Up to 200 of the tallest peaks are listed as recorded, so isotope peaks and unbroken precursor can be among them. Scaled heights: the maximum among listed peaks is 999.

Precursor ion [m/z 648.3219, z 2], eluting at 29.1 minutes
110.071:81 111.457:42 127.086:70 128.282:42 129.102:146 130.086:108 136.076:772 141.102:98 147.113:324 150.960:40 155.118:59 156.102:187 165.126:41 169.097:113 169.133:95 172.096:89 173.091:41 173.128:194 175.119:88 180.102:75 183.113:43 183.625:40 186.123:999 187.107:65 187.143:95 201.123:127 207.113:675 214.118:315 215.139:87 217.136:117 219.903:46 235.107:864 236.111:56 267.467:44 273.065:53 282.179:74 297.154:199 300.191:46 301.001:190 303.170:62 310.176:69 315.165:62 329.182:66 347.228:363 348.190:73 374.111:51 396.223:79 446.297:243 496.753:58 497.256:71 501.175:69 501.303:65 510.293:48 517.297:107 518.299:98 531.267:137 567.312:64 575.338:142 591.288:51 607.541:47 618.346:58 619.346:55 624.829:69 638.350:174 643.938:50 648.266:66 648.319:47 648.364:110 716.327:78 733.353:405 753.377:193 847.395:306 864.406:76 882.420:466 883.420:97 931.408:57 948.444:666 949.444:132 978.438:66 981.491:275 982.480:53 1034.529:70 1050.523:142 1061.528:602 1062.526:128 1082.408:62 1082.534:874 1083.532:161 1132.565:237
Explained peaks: y1 +K at 147.113; y2 +Y at 310.176; y3 +K(+72.02) at 510.293; y4 +G at 567.312; y5 +A at 638.350; y6 +D at 753.377; y7 +E at 882.420; y8 +V at 981.491; y9 +T at 1082.534; b2 +NV at 214.118; b3 +T at 315.165; y1-H2O at 129.102; y1-NH3 at 130.086; y7-H2O at 864.406; b3-H2O at 297.154; b4-H2O at 396.223; a2 at 186.123; internal VTV-H2O at 282.179; internal VTV at 300.191; internal AGK(+72.02) at 329.182; immonium Y at 136.076; y7 isotope at 883.420; y9 isotope at 1083.532
ID: NVTVEDAGK(+72.02)YK
Probability: 90%
Theoretical neutral mass: 1294.6405 Da | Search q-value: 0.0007 | Observed mass: 1294.629 Da | Order taken from the database: N1-V2

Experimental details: Biological source: Frankliniella sp. BIOUG14947-G11. Sample conditions: material: whole insect; extract: anti-lactyllysine immunoaffinity enrichment. Digestion was done with trypsin. Which instrument and fragmentation? Q Exactive HF and HCD.